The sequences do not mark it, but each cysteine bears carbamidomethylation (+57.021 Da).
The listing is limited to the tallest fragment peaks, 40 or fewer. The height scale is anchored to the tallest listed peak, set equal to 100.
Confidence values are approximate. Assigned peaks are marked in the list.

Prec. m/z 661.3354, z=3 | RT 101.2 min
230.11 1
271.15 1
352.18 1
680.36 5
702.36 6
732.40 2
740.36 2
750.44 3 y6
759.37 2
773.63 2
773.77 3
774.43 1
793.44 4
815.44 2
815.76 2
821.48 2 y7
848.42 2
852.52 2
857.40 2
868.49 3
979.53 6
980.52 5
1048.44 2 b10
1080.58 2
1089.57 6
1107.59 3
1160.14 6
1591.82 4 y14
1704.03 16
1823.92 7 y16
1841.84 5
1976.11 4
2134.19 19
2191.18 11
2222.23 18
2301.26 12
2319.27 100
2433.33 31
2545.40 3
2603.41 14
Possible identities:
  ASTMGERDAELATIEFLK [low, 45%]
  ASTMGERDAELATLEFLK [low, 45%]
Neutral mass: 1980.984 Da

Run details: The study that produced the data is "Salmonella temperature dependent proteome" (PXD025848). The sample was prepared from Salmonella enterica subsp. enterica serovar Typhimurium str. 14028S. The study examines how Salmonella Typhimurium adapts its proteome to growth outside the host, combining nutrient-rich (LB) or minimal (PCN) medium with growth temperatures from 8 °C to 37 °C. Whole-cell lysates of wild-type cultures at late-log phase were analysed by label-free quantification, with three biological replicates per condition. Each lower temperature was compared with 37 °C in the same medium. The sample: strain: 14028s (NCTC 12023); genotype: wild type; material: whole cell lysate; treatment: growth temperature 20 °C; medium: LB medium. Proteolysis was carried out with trypsin. Measurements were performed with Q Exactive as the instrument.